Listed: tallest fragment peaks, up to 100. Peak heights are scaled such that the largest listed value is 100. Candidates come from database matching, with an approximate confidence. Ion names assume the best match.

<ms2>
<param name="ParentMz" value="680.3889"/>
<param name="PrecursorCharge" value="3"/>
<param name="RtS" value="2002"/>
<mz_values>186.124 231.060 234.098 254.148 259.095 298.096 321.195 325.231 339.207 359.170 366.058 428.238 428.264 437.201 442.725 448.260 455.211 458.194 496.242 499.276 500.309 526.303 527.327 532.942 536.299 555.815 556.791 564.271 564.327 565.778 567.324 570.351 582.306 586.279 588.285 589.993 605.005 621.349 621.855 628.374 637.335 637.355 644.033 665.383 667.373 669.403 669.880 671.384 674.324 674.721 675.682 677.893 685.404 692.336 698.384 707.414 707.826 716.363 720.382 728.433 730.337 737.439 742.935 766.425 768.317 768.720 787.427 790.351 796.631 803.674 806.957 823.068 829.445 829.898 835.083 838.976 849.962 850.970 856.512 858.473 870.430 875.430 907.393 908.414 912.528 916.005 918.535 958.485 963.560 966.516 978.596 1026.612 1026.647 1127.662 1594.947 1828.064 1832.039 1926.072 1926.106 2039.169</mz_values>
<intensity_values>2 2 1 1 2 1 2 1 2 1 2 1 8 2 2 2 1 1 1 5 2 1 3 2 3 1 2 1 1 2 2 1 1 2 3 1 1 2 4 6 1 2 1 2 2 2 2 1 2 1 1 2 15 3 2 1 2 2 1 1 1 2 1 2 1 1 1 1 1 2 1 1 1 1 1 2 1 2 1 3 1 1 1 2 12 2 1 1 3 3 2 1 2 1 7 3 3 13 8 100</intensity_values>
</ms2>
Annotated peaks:
m/z 254.15: PVG internal
m/z 428.26: y4
m/z 448.26: y10-NH3(2+)
m/z 499.28: b8-NH3(2+)
m/z 527.33: y5
m/z 555.82: b9-NH3(2+)
m/z 564.33: b9(2+)
m/z 567.32: b5
m/z 621.35: b11(2+)
m/z 628.37: y6
m/z 674.72: precursor-NH3(3+)
m/z 677.89: b12(2+)
m/z 685.40: y7
m/z 716.36: PLQDVY internal
m/z 728.43: y14-NH3(2+)
m/z 829.45: b7
m/z 849.96: y16-NH3(2+)
m/z 858.47: y16(2+)
m/z 912.53: y10
m/z 963.56: y18(2+)
m/z 1127.66: b9
m/z 1926.07: y18
m/z 2039.17: precursor
Potential peptides:
1) LPLQDVYK[Carbamidomethyl]IGGIGTVPVGR (favoured)

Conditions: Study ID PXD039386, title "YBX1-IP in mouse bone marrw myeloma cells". The sample is from Mus musculus. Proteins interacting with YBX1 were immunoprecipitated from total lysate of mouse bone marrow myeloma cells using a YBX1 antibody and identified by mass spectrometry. enzyme=trypsin. MS/MS on Q Exactive HF, fragmentation by CID.